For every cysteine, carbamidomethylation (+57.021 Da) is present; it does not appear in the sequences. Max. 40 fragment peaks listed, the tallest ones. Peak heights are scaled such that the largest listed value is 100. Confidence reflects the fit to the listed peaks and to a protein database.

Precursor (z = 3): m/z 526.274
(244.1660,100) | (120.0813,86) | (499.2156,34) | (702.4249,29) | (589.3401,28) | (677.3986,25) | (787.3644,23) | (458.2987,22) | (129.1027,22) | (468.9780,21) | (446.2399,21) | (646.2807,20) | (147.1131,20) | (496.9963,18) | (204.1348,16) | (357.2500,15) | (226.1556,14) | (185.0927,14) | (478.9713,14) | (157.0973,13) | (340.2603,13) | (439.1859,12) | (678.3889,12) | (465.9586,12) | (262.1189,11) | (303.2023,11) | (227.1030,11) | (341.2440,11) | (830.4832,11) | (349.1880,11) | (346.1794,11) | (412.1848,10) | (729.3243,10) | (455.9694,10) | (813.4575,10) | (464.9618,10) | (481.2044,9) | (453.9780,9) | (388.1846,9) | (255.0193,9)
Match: SPEGQFTQLMTLPK [0.99]
Calculated monoisotopic mass: 1575.7967 Da | Share of listed intensity explained: 64% | Source protein: Phosphatidate cytidylyltransferase, mitochondrial (TAMM41, Q96BW9) | Organism: Homo sapiens | Precursor neutral mass: 1575.800 Da
Interpreted peaks: {"120.0813": "imm. F", "129.1027": "y1-H2O", "147.1131": "y1", "157.0973": "a2", "185.0927": "b2", "226.1556": "y2-H2O", "227.1030": "int(PE)", "244.1660": "y2", "346.1794": "int(LMT)", "357.2500": "y3", "412.1848": "int(PEGQ)", "458.2987": "y4", "481.2044": "b5-H2O", "499.2156": "b5", "589.3401": "y5", "646.2807": "b6", "702.4249": "y6", "729.3243": "b7-H2O", "813.4575": "y7-NH3", "830.4832": "y7"}

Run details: The material is from Homo sapiens. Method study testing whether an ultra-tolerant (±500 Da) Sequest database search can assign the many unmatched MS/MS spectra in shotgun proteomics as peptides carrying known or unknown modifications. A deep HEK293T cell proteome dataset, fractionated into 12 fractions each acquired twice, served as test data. Proteolysis was carried out with trypsin. The peptide ions were fragmented by HCD.